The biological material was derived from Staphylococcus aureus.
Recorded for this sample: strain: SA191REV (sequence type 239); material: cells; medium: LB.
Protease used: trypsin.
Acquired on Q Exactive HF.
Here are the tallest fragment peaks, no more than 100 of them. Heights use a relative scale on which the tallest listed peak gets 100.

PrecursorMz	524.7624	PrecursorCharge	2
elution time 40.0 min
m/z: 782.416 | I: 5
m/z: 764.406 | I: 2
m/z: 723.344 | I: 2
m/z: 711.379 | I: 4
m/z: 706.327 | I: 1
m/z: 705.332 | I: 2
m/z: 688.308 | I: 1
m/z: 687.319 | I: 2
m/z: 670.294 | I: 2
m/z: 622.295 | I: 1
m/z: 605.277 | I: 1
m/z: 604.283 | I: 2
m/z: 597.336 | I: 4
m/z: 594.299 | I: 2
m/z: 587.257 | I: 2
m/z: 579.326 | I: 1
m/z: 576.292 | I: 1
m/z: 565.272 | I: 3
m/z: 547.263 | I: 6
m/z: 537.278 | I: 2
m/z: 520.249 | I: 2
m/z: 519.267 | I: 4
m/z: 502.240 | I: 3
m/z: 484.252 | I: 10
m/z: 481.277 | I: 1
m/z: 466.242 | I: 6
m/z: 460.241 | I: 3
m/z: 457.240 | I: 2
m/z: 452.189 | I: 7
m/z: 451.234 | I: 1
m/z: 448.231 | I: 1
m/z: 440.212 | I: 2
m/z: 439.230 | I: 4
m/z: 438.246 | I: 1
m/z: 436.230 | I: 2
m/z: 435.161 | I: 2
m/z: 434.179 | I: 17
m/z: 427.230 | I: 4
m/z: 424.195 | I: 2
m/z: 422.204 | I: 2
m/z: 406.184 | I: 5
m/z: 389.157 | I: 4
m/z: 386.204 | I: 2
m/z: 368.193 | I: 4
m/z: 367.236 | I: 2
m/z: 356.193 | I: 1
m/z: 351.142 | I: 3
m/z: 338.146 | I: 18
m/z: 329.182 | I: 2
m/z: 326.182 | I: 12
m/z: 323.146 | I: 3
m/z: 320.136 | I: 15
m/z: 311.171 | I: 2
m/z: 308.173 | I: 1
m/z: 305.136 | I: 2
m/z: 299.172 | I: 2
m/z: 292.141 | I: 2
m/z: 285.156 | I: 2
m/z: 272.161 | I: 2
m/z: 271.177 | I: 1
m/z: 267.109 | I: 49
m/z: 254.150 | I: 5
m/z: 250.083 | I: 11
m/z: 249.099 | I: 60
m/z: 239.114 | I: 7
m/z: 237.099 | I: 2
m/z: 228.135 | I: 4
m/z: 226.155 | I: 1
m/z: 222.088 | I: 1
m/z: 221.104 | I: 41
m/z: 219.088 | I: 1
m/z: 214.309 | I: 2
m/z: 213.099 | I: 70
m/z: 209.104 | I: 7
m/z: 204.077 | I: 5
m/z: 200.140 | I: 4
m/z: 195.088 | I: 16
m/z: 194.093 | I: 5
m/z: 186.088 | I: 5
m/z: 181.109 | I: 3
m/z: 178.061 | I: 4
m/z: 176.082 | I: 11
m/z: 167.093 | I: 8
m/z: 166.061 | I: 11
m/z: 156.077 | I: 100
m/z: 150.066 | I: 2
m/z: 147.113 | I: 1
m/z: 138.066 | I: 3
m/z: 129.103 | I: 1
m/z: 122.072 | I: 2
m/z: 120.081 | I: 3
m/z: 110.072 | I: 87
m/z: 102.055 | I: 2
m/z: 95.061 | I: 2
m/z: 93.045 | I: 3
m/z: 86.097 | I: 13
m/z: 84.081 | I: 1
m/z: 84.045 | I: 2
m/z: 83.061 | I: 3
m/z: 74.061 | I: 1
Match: EHANIGTIGH
Confidence: near certain, 99%
Other possibilities: none in contention
Modifications: none | Theoretical neutral mass: 1047.5098 Da | Precursor mass error: +0.5 ppm | Cleavages seen: 9 of 9 | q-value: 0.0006 | Protein match: Elongation factor Tu (tuf, P64028) | Species: Staphylococcus aureus | Measured neutral mass: 1047.510 Da | Peptide ends: one end was not made by the enzyme
Peak labels: imm(T) 74.061; imm(E-H2O) 84.045; imm(L/I) 86.097; a1 102.055; imm(H) 110.072; y1-H2O 138.066; y1 156.077; int(HA-CO) 181.109; int(AN) 186.088; y2-H2O 195.088; int(NI-CO) 200.140; int(HA) 209.104; y2 213.099; int(NI) 228.135; a2 239.114; b2-H2O 249.099; int(IGT-H2O) 254.150; b2 267.109; int(IGT) 272.161; int(NIG) 285.156; y6^2 299.172; y3-H2O 308.173; b3-H2O 320.136; int(HAN) 323.146; y3 326.182; int(GTIG) 329.182; b3 338.146; y7^2 356.193; int(NIGT) 386.204; a4 424.195; y4 427.230; b4-H2O 434.179; b4-NH3 435.161; int(HANI) 436.230; y9-H2O^2 451.234; b4 452.189; y9^2 460.241; y5-H2O 466.242; y5 484.252; a5 537.278; b5-H2O 547.263; b5 565.272; y6-H2O 579.326; a6 594.299; y6 597.336; b6-H2O 604.283; b6 622.295; b7-H2O 705.332; y7 711.379; b7 723.344; y8-H2O 764.406; y8 782.416